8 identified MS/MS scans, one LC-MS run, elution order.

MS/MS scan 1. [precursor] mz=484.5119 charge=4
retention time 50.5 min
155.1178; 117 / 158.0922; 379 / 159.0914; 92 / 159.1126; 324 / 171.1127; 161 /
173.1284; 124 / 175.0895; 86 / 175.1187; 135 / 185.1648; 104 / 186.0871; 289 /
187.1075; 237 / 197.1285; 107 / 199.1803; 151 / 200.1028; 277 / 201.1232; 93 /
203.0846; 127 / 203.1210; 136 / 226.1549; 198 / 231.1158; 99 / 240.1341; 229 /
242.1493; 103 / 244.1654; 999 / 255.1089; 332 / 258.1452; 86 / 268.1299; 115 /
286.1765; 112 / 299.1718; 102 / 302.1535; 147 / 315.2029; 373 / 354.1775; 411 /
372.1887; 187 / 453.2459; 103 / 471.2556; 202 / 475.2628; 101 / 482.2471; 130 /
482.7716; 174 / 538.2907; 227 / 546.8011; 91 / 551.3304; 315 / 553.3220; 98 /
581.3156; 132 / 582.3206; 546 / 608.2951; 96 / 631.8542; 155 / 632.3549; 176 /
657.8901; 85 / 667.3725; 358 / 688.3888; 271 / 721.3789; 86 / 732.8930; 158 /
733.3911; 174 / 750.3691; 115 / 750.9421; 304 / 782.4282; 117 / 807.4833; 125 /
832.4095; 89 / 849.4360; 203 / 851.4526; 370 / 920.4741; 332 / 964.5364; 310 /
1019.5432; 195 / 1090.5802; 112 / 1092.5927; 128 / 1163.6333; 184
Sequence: NASVVMAVAQLYHHVAPK
Reliability: 99%
Error: -0.6 ppm | Cleavages seen: 13 of 17 | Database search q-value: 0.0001
Explained peaks: 244.1654 (y2), 582.3206 (y10^2), 354.1775 (b4-H2O), 158.0922 (a2), 315.2029 (y3), 851.4526 (y7), 667.3725 (y12^2), 255.1089 (b3-H2O), 159.1126 (internal-SV-CO), 551.3304 (y5), 964.5364 (y8), 186.0871 (b2), 200.1028 (internal-AQ), 688.3888 (y6), 187.1075 (internal-SV), 240.1341 (internal-ASV-H2O), 538.2907 (y9-NH3^2), 471.2556 (b5), 226.1549 (y2-H2O), 372.1887 (b4), 1163.6333 (y10), 632.3549 (y11^2 13C), 482.7716 (y8^2), 733.3911 (y13^2 13C), 171.1127 (internal-AV), 732.8930 (y13^2), 631.8542 (y11^2), 302.1535 (internal-VMA), 203.1210 (internal-VM-CO), 1092.5927 (y9), 203.0846 (internal-MA), 782.4282 (y14^2), 286.1765 (internal-SVV), 242.1493 (internal-QL), 453.2459 (b5-H2O), 299.1718 (internal-VAQ), 231.1158 (internal-VM), 546.8011 (y9^2), 258.1452 (internal-ASV), 175.0895 (internal-MA-CO)

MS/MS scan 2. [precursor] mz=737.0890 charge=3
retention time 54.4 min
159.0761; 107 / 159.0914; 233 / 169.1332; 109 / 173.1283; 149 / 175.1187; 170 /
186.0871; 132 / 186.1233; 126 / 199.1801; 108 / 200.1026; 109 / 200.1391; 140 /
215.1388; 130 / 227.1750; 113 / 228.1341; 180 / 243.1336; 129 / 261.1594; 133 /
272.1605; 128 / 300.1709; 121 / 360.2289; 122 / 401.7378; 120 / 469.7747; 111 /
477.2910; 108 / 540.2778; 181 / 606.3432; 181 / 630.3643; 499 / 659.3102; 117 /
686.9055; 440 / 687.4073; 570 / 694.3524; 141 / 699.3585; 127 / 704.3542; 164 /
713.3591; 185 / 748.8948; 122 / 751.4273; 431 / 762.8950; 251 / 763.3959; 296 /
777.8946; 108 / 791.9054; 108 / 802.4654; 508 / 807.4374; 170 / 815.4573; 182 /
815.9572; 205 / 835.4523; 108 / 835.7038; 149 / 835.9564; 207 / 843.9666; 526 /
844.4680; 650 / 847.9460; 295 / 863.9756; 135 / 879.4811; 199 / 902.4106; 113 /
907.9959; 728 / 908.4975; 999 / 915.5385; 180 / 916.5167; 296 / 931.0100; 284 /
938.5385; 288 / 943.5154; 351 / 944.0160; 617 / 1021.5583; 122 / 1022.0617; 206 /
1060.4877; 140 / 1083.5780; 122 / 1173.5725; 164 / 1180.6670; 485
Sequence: AQLQRIIDLEINPVTGLTSK
Reliability: 90%
Error: -1.2 ppm | Cleavages seen: 6 of 19 | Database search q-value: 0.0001 | From protein: Cytochrome c oxidase subunit 4 (COX4, Q9VIQ8)
Explained peaks: 844.4680 (b15-NH3^2), 687.4073 (y7-H2O), 802.4654 (y8), 1180.6670 (b10), 916.5167 (y9), 938.5385 (b8), 159.0914 (y3-H2O^2), 606.3432 (y6), 272.1605 (internal-TGL), 401.7378 (y8^2), 469.7747 (b8^2), 200.1026 (b2)

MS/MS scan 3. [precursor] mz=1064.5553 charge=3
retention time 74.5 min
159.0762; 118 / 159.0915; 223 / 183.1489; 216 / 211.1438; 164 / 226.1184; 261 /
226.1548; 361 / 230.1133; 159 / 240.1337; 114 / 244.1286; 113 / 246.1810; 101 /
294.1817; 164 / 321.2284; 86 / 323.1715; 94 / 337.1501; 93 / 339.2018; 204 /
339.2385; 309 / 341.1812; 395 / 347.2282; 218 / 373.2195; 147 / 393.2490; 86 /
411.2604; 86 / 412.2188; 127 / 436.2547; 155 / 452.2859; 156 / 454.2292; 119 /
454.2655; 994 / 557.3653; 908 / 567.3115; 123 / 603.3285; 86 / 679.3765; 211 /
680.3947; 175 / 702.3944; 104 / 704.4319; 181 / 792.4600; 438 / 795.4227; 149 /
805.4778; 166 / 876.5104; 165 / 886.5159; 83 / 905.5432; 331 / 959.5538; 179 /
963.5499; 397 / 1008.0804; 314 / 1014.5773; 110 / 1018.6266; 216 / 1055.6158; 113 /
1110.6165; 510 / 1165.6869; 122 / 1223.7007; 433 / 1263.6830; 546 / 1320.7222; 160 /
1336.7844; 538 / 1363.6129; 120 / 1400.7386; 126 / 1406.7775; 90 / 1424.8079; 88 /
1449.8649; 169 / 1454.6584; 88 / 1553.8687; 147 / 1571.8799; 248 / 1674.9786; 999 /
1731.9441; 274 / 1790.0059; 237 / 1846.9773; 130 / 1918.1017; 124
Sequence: TGAYC(cam)IPVLEQIDPTKDYIQALVMVPTR
Reliability: 90%
Error: +1.1 ppm | Cleavages seen: 10 of 27 | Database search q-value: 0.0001 | From protein: ATP-dependent RNA helicase me31b (me31B, P23128)
Explained peaks: 1263.6830 (y22^2), 1731.9441 (y15), 230.1133 (b3), 373.2195 (y3), 1846.9773 (y16), 159.0762 (b2), 1014.5773 (y9), 702.3944 (y6), 603.3285 (y5), 886.5159 (y8)
Another precursor seems to contribute: LPKDPQILLFSATFPLTVK, 2+, precursor 1064.62. Ions: 211.1438 (b2), 246.1810 (y2), 339.2385 (b3), 347.2282 (y3), 454.2655 (b4), 557.3653 (y5), 679.3765 (b6), 704.4319 (y6), 792.4600 (b7), 805.4778 (y7), 905.5432 (b8), 963.5499 (y9), 1018.6266 (b9), 1110.6165 (y10), 1223.7007 (y11), 1336.7844 (y12), 1424.8079 (b13), 1449.8649 (y13), 1571.8799 (b14), 1674.9786 (y15), 1790.0059 (y16), 1918.1017 (y17)

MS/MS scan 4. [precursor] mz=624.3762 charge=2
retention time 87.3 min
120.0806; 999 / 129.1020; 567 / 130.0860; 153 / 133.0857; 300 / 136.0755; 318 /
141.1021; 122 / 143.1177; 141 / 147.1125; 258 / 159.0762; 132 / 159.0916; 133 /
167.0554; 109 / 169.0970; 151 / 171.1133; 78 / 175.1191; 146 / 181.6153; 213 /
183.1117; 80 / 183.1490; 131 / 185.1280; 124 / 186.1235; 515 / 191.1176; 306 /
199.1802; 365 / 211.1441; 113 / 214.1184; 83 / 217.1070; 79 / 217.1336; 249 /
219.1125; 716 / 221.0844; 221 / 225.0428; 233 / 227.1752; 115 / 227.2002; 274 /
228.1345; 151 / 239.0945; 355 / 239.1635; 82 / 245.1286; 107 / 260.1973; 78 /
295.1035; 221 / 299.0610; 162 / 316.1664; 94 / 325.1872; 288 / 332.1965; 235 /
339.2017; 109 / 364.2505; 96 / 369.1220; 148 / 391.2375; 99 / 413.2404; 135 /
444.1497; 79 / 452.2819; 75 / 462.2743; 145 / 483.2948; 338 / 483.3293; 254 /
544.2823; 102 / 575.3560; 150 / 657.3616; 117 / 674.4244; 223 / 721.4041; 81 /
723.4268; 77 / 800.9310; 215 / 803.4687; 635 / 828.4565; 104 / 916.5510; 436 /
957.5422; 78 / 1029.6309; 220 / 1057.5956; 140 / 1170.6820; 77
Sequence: FALIEVIAMIK
Reliability: 99%
Error: +1.5 ppm | Cleavages seen: 9 of 10 | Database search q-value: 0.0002
Explained peaks: 120.0806 (imm(F)), 219.1125 (b2), 803.4687 (y7), 129.1020 (y1-H2O), 916.5510 (y8), 191.1176 (a2), 147.1125 (y1), 332.1965 (b3), 674.4244 (y6), 1029.6309 (y9), 130.0860 (y1-NH3), 575.3560 (y5), 462.2743 (y4), 413.2404 (internal-EVIA), 391.2375 (y3), 316.1664 (internal-IAM), 260.1973 (y2)

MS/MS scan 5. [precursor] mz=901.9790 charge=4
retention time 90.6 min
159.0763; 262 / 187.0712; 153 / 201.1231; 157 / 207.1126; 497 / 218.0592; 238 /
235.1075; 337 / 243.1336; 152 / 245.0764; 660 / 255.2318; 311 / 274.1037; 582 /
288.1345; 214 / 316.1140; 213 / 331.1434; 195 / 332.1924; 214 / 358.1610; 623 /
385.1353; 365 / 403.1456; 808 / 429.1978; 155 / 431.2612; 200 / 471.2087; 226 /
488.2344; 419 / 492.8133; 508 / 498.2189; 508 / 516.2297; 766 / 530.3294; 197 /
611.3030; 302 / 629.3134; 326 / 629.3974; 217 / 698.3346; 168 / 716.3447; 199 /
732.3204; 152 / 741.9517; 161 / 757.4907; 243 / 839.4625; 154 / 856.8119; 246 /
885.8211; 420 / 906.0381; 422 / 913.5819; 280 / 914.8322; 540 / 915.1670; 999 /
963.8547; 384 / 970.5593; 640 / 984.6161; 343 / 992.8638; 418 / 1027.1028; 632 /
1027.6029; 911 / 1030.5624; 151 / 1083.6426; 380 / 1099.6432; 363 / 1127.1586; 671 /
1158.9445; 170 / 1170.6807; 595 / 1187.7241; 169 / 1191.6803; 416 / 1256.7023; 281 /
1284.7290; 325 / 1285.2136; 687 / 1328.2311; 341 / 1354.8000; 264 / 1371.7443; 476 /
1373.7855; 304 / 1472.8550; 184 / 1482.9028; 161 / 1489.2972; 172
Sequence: SADELLSFSSGEESLLESQIKAIADAGVKVVVAGGK
Reliability: 99%
Error: -0.4 ppm | Cleavages seen: 26 of 35 | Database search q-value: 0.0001 | From protein: T-complex protein 1 subunit theta (CCT8, Q7K3J0)
Explained peaks: 915.1670 (y28^3 13C), 1027.6029 (y21^2 13C), 403.1456 (b4), 516.2297 (b5), 1127.1586 (y23^2), 245.0764 (internal-DE), 970.5593 (y20^2), 1027.1028 (y21^2), 358.1610 (internal-DEL), 1170.6807 (y13), 274.1037 (b3), 914.8322 (y28^3), 492.8133 (y11^2), 498.2189 (b5-H2O), 207.1126 (internal-SF-CO), 1371.7443 (y28^2), 906.0381 (y19^2), 885.8211 (y27^3), 488.2344 (a5), 992.8638 (y30^3), 1191.6803 (y24^2), 963.8547 (y29^3), 1083.6426 (y22^2), 385.1353 (b4-H2O), 1099.6432 (y12), 984.6161 (y11), 1328.2311 (y27^2), 235.1075 (internal-SF), 629.3134 (b6), 611.3030 (b6-H2O), 913.5819 (y10), 1354.8000 (y15), 159.0763 (b2), 856.8119 (y26^3), 757.4907 (y8), 629.3974 (y7), 332.1924 (y4), 316.1140 (internal-ADE), 431.2612 (y5), 716.3447 (b7), 530.3294 (y6), 698.3346 (b7-H2O), 1482.9028 (y16), 741.9517 (y16^2), 201.1231 (internal-LS), 429.1978 (internal-ADEL), 187.0712 (internal-AD), 243.1336 (internal-EL), 1030.5624 (y31^3)

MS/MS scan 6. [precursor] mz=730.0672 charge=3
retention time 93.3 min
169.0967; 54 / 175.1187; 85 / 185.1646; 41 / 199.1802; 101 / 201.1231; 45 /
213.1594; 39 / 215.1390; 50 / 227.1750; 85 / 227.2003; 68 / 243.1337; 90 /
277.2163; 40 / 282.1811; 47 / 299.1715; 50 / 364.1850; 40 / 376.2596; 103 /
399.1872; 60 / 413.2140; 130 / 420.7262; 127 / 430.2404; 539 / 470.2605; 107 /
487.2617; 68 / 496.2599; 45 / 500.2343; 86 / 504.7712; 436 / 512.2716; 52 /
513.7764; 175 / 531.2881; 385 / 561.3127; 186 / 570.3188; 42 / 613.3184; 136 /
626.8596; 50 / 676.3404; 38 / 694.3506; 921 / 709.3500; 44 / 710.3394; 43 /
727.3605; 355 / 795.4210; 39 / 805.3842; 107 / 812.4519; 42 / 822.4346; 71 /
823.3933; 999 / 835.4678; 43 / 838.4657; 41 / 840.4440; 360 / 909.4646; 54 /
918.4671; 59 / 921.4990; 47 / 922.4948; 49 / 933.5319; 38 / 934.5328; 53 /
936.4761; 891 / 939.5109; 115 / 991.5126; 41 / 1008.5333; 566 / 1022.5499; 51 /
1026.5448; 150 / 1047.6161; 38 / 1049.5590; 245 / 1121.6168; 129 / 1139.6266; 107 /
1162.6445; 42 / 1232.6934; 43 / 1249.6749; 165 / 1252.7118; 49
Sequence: TPTEAINLVSLLLEYTPSAR
Reliability: 95%
Other possibilities: PTTEAINLVSLLLEYTPSAR, 5%
The peaks leave doubt about the order of one residue pair.
Error: +0.5 ppm | Cleavages seen: 13 of 19 | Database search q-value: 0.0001
Explained peaks, assuming the first: 823.3933 (y7), 694.3506 (y6), 936.4761 (y8), 1008.5333 (b10-H2O), 430.2404 (y4), 531.2881 (y5), 840.4440 (b8), 727.3605 (b7), 1049.5590 (y9), 1249.6749 (y11), 1026.5448 (b10), 613.3184 (b6), 413.2140 (y4-NH3), 1121.6168 (b11-H2O), 939.5109 (b9), 1139.6266 (b11), 805.3842 (y7-H2O), 199.1802 (internal-LL-CO), 243.1337 (internal-LE), 500.2343 (b5), 227.1750 (internal-LL), 175.1187 (y1), 822.4346 (b8-H2O), 399.1872 (internal-PTEA), 918.4671 (y8-H2O), 512.2716 (internal-PTEAI), 299.1715 (internal-AIN), 215.1390 (internal-LE-CO), 922.4948 (b9-NH3), 1252.7118 (b12), 921.4990 (b9-H2O), 201.1231 (internal-SL), 709.3500 (b7-H2O), 710.3394 (b7-NH3), 1162.6445 (y10), 812.4519 (a8), 185.1646 (internal-LV-CO), 213.1594 (internal-LV), 676.3404 (y6-H2O)

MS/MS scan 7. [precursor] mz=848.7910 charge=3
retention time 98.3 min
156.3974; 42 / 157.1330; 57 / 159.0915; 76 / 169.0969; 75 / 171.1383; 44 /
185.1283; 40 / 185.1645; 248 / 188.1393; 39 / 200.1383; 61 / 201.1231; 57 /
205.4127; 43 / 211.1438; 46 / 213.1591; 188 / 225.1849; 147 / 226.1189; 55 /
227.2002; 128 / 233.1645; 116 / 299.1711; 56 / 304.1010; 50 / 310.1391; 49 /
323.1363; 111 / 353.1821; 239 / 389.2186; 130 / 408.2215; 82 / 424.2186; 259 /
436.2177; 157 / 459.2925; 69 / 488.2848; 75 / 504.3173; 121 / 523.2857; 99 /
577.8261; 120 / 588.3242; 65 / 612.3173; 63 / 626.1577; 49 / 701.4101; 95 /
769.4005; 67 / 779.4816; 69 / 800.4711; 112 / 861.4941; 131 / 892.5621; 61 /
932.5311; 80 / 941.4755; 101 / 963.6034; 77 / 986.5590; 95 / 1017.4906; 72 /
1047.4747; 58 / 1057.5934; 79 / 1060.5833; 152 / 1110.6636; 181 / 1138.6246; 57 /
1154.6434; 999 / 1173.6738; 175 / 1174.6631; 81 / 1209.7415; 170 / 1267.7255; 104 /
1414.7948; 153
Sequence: VILGGGMC(cam)AASLFIPAWVLYHIR
Reliability: 90%
Error: -1.3 ppm | Cleavages seen: 10 of 22 | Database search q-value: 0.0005 | From protein: Cytochrome c oxidase subunit 8, isoform A (COX8, Q9VP19)
Explained peaks: 1154.6434 (y9), 185.1645 (a2), 213.1591 (b2), 1414.7948 (y11), 577.8261 (y9^2), 800.4711 (y6), 1267.7255 (y10), 701.4101 (y5), 986.5590 (y7), 1057.5934 (y8), 159.0915 (imm(W)), 1017.4906 (b11), 588.3242 (y4)
Another precursor seems to contribute: IFQVVFALFKPFLK, 2+, precursor 849.01. Ions: 389.2186 (b3), 488.2848 (b4), 504.3173 (y4), 779.4816 (y6), 892.5621 (y7), 963.6034 (y8), 1110.6636 (y9), 1209.7415 (y10)

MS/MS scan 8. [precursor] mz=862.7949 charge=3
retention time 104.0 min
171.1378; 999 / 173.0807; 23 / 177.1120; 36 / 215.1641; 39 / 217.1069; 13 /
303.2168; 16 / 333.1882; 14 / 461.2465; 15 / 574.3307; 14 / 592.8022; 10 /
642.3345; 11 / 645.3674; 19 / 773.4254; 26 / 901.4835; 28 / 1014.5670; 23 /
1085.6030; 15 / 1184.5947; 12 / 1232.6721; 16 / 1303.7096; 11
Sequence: ATGEPAIC(cam)LSIAVAFALQQALQSAR
Reliability: 90%
Error: -0.3 ppm | Cleavages seen: 11 of 24 | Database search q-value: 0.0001 | From protein: Aldehyde oxidase 1 (AOX1, Q9VF53)
Explained peaks: 901.4835 (y8), 773.4254 (y7), 1014.5670 (y9), 645.3674 (y6), 1232.6721 (y11), 1085.6030 (y10), 461.2465 (y4), 333.1882 (y3), 574.3307 (y5), 1184.5947 (b12), 1303.7096 (y12)

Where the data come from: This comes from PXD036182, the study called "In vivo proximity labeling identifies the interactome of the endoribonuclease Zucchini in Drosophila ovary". Taxon: Drosophila melanogaster. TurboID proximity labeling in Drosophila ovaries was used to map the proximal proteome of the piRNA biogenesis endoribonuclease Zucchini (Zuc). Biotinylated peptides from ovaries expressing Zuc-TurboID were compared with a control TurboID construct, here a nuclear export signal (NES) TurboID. Sample conditions: material: ovary; genotype: transgenic Zucchini-TurboID; treatment: bait: Zucchini-TurboID; extract: streptavidin-enriched biotinylated peptides. Digestion of the proteins employed trypsin. Instrument: Orbitrap Eclipse (fragmentation by HCD).